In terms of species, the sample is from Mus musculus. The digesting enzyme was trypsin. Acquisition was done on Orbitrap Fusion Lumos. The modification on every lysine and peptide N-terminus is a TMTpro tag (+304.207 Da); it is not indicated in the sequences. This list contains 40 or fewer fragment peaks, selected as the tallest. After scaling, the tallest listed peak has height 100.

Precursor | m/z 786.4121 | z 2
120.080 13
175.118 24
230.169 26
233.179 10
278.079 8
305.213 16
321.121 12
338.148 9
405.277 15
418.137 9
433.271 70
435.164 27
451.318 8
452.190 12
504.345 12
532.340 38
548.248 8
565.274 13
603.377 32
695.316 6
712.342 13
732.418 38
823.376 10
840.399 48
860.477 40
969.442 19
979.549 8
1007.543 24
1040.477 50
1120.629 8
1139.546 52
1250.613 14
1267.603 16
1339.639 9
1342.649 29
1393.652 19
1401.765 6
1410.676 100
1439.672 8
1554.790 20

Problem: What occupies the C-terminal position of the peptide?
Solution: R = arginine.

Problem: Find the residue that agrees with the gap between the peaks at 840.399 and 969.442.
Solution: Gap: 129.043 | Match: glutamate (E) | Residue mass: 129.043

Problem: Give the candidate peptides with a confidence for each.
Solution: QVAEQFLNM[Dioxidation]R, probability 90%

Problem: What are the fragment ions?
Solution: {"b1": 433.271, "y9": 1139.546, "y8": 1040.477, "y6": 840.399, "b5": 860.477, "b4": 732.418, "b2": 532.340, "b3": 603.377, "y3-NH3": 435.164, "y1": 175.118, "b6": 1007.543, "y7": 969.442, "intact tag": 305.213, "a1": 405.277, "y5": 712.342, "y4": 565.274, "immonium F": 120.080, "a2": 504.345, "y2-NH3": 321.121, "y3": 452.190, "y6-NH3": 823.376, "y2": 338.148, "b7": 1120.629, "y4-NH3": 548.248, "int NM[Dioxidation]": 278.079, "a6": 979.549, "y5-NH3": 695.316}

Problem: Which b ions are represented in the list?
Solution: b1, b2, b3, b4, b5, b6 and b7.

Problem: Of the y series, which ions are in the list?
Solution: y1, y2, y3, y4, y5, y6, y7, y8 and y9.

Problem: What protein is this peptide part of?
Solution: Cytochrome b-c1 complex subunit 2, mitochondrial (Uqcrc2, Q9DB77), residues 232 to 241.

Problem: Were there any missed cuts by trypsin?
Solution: No site was missed.